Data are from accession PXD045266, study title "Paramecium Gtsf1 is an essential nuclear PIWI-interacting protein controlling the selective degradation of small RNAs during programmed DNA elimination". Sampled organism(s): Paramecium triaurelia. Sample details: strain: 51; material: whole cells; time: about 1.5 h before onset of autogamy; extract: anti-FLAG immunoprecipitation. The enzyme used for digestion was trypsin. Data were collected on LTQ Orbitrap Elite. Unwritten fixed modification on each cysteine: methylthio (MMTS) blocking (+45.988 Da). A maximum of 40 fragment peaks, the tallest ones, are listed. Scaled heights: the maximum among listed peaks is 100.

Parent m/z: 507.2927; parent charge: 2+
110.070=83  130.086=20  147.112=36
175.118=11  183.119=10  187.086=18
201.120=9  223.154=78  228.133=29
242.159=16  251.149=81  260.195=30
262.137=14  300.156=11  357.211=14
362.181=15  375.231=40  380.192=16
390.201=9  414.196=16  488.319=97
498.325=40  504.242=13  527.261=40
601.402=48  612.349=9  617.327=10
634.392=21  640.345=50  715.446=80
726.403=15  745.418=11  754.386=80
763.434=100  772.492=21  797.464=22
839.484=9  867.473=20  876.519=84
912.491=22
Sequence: HLEFLNLK [very strong]
Mass error: +0.3 ppm
Bonds covered: 7 of 7
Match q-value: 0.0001
Precursor neutral mass: 1012.571 Da
Peak labels: 147.11 = y1, 260.20 = y2, 634.39 = y5, 763.43 = y6, 876.52 = y7, 251.15 = b2, 380.19 = b3, 527.26 = b4, 640.35 = b5, 754.39 = b6, 867.47 = b7, 130.09 = y1-NH3, 357.21 = y3-NH3, 745.42 = y6-H2O, 362.18 = b3-H2O, 223.15 = a2, 612.35 = a5, 228.13 = internal LN, 390.20 = internal LEF, 504.24 = internal EFLN, 110.07 = imm. H